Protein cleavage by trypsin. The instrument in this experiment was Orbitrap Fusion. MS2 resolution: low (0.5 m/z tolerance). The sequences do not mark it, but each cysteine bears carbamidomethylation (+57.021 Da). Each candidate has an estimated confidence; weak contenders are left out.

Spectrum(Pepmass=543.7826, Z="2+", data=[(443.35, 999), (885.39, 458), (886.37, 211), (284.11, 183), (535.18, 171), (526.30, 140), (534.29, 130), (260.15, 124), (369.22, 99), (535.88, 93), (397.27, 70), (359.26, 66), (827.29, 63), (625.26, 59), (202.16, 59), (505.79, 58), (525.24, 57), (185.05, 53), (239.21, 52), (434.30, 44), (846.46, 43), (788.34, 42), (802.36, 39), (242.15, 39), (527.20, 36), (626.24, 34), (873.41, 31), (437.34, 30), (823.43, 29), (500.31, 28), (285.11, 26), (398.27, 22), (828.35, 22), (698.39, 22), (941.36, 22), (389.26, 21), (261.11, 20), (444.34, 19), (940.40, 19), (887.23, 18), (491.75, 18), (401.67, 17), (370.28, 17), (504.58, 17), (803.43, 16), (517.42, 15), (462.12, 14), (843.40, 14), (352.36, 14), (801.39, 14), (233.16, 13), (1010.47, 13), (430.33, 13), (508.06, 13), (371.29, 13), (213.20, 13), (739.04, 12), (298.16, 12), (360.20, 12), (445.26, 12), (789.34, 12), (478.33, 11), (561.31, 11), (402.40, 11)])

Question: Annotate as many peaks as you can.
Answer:
b2-NH3 185.05
b2 202.16
y2-H2O 242.15
y2 260.15
y3 389.26
y7++ 443.35
y8++ 500.31
y4 526.30
y4 isotope 527.20
y5 625.26
b6 698.39
y6 788.34
y6 isotope 789.34
b7 827.29
b7 isotope 828.35
y7 885.39
y7 isotope 886.37

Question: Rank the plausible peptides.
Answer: SNPYVHELK
P(correct): 99%

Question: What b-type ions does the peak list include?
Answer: b2, b6 and b7.